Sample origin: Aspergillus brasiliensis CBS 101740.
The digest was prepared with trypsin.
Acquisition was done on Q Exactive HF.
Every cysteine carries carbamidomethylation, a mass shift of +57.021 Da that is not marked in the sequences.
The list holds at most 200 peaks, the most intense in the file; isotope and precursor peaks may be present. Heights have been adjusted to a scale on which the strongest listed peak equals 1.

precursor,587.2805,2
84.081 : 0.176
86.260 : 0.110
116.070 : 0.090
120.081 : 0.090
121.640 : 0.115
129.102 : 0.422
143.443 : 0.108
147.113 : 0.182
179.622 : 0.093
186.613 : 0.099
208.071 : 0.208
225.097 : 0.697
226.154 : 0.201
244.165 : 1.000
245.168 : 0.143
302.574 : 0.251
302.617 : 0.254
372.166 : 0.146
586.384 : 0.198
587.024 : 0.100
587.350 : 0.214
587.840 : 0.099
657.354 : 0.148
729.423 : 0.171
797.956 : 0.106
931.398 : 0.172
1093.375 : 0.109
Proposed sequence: SHFDNLTDPK, very likely, 90%
Elemental formula: C51H76N14O18
Backbone bonds with an ion: 4 of 9
From protein: Dipeptidyl peptidase 3 (ASPBRDRAFT_44409, A0A1L9UIK4)
Location: 24-33
Protein's organism: Aspergillus brasiliensis
Measured neutral mass: 1172.546 Da
Residues the ladder does not order: S1-H2, D4-D8
Explained peaks:
* 147.113 = y(1)
* 244.165 = y(2)
* 225.097 = b(2)
* 372.166 = b(3)
* 129.102 = y(1)-H2O
* 226.154 = y(2)-H2O
* 84.081 = imm. K-NH3
* 120.081 = imm. F
* 245.168 = y(2) isotope